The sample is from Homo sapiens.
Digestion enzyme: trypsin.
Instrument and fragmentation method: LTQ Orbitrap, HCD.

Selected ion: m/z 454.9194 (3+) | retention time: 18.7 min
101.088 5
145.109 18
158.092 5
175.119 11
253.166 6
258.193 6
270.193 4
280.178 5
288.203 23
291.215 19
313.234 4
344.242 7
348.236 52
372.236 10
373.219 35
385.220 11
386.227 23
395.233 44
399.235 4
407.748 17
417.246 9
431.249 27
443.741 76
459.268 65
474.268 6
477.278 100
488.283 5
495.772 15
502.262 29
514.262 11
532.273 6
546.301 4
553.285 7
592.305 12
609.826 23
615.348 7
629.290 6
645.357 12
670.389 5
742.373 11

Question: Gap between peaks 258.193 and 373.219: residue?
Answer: The separation is 115.026, consistent with aspartate (D) at residue mass 115.027.

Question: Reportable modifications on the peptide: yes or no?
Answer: Yes. Modification entry: an iTRAQ 4-plex tag on the N-terminus and an iTRAQ 4-plex tag on K9.

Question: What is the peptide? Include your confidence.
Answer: [iTRAQ4plex]-LDELRDEGK[iTRAQ4plex] [firm, 99%]

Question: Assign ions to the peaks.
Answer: 477.28 y3, 443.74 b6²⁺, 459.27 y3-H2O, 348.24 y2, 373.22 b2, 502.26 b3, 431.25 y6²⁺, 386.23 b5²⁺, 291.22 y1, 145.11 tag ion, 495.77 y7²⁺, 592.31 y4, 514.26 int DELR, 385.22 int LRD, 615.35 b4, 553.29 y8²⁺, 474.27 a3, 258.19 b1, 270.19 int LR, 399.24 int ELR

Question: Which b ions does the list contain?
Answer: b1, b2, b3, b4, b5 and b6.

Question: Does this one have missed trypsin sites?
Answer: After R5; 1 in total.

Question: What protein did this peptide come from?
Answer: Albumin (ALB, P02768), residues 206 to 214.